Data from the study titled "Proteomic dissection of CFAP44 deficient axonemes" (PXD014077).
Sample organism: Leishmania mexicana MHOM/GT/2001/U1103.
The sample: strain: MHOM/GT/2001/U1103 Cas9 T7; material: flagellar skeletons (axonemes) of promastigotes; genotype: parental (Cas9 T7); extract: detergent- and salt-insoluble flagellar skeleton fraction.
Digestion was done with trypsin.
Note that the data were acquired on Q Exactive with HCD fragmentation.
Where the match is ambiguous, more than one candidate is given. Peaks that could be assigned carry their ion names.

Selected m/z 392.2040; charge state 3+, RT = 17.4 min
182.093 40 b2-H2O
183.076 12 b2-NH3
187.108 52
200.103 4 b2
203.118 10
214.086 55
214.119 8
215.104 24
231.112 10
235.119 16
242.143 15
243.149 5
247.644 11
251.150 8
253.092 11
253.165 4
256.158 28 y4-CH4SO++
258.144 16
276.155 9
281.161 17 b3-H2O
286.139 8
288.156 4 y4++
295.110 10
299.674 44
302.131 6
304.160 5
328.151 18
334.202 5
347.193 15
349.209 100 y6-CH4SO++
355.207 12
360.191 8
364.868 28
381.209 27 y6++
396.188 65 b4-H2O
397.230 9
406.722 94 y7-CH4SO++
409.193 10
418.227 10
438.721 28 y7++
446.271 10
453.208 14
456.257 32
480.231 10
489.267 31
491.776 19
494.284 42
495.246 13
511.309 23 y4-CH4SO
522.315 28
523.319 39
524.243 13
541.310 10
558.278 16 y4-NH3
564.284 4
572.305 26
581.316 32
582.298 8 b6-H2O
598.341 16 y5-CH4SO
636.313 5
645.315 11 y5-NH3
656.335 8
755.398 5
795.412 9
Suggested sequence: QAVDVSPM[+15.9949]RR
Match confidence: high
Runners-up: none
Modified residues: oxidation on M8
Precursor error: -1.9 ppm
Intensity explained: 39%
Cleavages seen: 4 of 9
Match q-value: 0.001
Taxon: Leishmania mexicana
Precursor neutral mass: 1173.590 Da
Order not fixed by the main ion series: Q1-A2, V5-S6, P7-R10